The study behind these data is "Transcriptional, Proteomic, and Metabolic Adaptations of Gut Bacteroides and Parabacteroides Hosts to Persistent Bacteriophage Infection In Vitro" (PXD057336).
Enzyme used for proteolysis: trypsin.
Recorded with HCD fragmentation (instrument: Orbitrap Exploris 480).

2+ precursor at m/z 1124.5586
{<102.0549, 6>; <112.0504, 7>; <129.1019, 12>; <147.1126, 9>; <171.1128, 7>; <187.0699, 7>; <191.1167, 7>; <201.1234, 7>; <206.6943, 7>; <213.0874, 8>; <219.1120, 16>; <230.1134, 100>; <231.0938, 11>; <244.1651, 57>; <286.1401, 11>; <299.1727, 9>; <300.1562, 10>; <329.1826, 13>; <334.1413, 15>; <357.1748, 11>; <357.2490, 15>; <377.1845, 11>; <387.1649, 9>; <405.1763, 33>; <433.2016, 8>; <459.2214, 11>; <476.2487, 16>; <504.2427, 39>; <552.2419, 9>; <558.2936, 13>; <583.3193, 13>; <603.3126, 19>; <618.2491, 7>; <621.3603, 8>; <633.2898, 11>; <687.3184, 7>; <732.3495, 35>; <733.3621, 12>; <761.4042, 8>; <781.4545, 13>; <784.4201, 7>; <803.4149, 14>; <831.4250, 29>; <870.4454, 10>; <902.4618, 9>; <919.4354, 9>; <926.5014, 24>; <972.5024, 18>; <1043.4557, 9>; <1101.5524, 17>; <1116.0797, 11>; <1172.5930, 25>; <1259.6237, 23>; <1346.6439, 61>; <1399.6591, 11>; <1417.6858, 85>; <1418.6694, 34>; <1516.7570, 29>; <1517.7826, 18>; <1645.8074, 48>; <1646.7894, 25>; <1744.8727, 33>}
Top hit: AFGEVVEVASSAESTYTYIPK
Confidence: firm, 99%
Precursor error: +3.5 ppm; Protein: Phosphoserine aminotransferase (serC, A0A412Y0Q8); Residues: 109-129; Protein's organism: Bacteroides intestinalis; Order not shown by the fragments: A1-F2, G3-E4, S14-T15, T17-Y18
Ions assigned:
y1 +K	147.1126
y2 +P	244.1651
y3 +I	357.2490
y5 +TY	621.3603
y6 +Y	784.4201
y8 +ST	972.5024
y9 +E	1101.5524
y10 +A	1172.5930
y11 +S	1259.6237
y12 +S	1346.6439
y13 +A	1417.6858
y14 +V	1516.7570
y15 +E	1645.8074
y16 +V	1744.8727
b2 +AF	219.1120
b4 +GE	405.1763
b5 +V	504.2427
b6 +V	603.3126
b7 +E	732.3495
b8 +V	831.4250
b9 +A	902.4618
y1-H2O	129.1019
y13-H2O	1399.6591
b4-H2O	387.1649
a2	191.1167
a4	377.1845
a5	476.2487
int VA	171.1128
int GE	187.0699
int GEV	286.1401
int EVA	300.1562
int FGE	334.1413
immonium E	102.0549